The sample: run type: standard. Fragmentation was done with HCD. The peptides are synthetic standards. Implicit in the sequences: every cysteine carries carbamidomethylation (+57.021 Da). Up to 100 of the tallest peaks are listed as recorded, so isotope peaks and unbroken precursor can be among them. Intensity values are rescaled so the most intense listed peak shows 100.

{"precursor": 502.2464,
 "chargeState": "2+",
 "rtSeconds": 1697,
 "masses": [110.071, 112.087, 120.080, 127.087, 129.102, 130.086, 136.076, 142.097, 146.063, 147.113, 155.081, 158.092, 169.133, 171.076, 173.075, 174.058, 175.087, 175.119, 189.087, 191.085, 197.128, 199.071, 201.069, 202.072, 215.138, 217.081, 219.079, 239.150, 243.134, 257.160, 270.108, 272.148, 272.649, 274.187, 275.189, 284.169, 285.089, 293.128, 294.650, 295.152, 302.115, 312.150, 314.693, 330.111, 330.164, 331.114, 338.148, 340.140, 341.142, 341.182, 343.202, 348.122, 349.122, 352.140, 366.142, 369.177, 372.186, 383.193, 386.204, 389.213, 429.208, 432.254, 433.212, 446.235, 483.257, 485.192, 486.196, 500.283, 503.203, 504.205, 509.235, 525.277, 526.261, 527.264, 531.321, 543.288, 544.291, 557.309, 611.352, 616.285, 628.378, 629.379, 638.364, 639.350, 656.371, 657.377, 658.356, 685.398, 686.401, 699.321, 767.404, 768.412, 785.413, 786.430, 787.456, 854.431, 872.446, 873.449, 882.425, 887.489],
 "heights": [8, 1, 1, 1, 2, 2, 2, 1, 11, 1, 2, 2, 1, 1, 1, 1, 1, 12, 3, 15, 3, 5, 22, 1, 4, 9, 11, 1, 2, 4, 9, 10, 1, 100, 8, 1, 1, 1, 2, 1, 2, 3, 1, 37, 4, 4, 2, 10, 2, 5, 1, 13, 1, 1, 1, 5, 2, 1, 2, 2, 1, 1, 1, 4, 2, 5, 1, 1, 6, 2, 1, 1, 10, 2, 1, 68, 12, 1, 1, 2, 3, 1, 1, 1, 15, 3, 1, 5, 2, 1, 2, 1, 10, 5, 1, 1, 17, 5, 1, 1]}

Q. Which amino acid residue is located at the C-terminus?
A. Arginine, symbol R.

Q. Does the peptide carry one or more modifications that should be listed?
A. None.

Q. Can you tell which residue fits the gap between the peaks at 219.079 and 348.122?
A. It works out to 129.043, which fits glutamate (E) (residue mass 129.043).

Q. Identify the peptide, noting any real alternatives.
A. MSELPGDVR
ID confidence: 0.99

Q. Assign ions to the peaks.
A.
112.087  immonium R-17
127.087  int(PG-28)
155.081  int(PG)
158.092  y1-17
175.119  y1
189.087  int(SE-28)
191.085  a2
199.071  int(SE-18)
201.069  b2-18
202.072  b2-18+i
215.138  int(EL-28)
217.081  int(SE)
219.079  b2
243.134  int(EL)
257.160  y2-17
270.108  int(PGD)
272.148  y5^2
272.649  y5^2+i
274.187  y2
275.189  y2+i
330.111  b3-18
330.164  int(SEL)
331.114  b3-18+i
348.122  b3
349.122  b3+i
369.177  int(PGDV)
372.186  y3-17
383.193  int(LPGD)
389.213  y3
429.208  y4-17
446.235  y4
525.277  y5-18
526.261  y5-17
527.264  y5-17+i
543.288  y5
544.291  y5+i
638.364  y6-18
639.350  y6-17
656.371  y6
657.377  y6+i
767.404  y7-18
768.412  y7-18+i
785.413  y7
854.431  y8-18
872.446  y8
873.449  y8+i

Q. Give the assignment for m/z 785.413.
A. m/z 785.413 is labelled y7, which refers to the last 7 residues (ELPGDVR), charge 1+.

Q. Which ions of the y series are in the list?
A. y1, y2, y3, y4, y5, y6, y7 and y8.